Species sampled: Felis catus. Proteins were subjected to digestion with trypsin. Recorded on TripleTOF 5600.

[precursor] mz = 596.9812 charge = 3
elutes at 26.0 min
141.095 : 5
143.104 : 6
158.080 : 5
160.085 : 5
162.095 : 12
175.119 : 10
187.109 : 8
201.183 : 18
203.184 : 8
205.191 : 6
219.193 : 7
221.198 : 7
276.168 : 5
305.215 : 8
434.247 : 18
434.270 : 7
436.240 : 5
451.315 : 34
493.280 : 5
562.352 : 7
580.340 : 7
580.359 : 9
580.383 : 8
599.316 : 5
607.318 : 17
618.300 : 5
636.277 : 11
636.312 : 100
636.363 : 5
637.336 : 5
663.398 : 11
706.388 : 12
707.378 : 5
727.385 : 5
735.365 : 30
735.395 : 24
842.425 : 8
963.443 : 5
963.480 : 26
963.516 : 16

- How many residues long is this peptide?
  Residue count: 10.

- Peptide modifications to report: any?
  Yes - an iTRAQ 8-plex tag on the N-terminus, oxidation on M8 and an iTRAQ 8-plex tag on K10.

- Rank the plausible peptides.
    (itraq8)-ESDVIDVM(ox)EK(itraq8)	99%

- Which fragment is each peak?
  434.25 -> b1; 451.32 -> y1; 493.28 -> a2; 562.35 -> y2-H2O; 580.36 -> y2; 618.30 -> b3-H2O; 636.31 -> b3; 707.38 -> a4; 727.39 -> y3; 735.40 -> b4; 963.48 -> b6

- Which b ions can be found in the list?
  b1, b3, b4 and b6.